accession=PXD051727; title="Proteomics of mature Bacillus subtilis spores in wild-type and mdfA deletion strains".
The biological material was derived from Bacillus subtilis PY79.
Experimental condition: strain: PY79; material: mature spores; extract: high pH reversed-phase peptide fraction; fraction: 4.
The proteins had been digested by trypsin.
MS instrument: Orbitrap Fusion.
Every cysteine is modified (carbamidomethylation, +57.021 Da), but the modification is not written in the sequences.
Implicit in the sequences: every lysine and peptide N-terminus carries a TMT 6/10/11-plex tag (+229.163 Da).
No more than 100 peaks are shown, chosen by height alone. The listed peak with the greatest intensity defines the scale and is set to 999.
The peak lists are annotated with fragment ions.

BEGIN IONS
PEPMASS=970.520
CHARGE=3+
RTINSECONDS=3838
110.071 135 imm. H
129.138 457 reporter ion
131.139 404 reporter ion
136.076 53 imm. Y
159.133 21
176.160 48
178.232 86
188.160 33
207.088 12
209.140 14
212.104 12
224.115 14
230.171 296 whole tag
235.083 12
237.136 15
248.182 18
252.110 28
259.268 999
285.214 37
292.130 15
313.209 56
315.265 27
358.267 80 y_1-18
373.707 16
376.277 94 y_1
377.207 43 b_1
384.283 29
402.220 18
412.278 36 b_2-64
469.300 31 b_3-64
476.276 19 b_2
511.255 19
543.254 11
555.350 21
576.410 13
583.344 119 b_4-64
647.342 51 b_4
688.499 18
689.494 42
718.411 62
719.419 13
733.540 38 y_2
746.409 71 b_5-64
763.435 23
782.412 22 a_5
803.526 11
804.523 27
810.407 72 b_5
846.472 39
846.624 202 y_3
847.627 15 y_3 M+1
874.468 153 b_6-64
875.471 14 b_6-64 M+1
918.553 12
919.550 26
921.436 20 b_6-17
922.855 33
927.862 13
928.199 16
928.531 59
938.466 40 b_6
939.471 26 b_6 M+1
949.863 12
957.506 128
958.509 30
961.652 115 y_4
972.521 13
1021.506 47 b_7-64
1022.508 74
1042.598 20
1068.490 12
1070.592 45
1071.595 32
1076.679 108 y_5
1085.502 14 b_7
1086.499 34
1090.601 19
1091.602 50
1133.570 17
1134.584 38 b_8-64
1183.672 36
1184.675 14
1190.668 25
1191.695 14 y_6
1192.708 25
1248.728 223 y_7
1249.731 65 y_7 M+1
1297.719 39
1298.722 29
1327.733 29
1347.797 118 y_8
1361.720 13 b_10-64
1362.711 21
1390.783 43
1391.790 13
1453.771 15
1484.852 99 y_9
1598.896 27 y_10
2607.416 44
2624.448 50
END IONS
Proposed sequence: M[Oxidation]VGNYQM[Oxidation]LLNHVGDDDLKK, 99%
Modifications: oxidation on M1 and oxidation on M7
Elemental formula: C118[13C]12H212N29[15N]3O38S2
Matched intensity: 54%
Bond coverage: 16 of 18
Taxon: Bacillus subtilis
Precursor neutral mass: 2908.538 Da
Order not fixed by the main ion series: G3-N4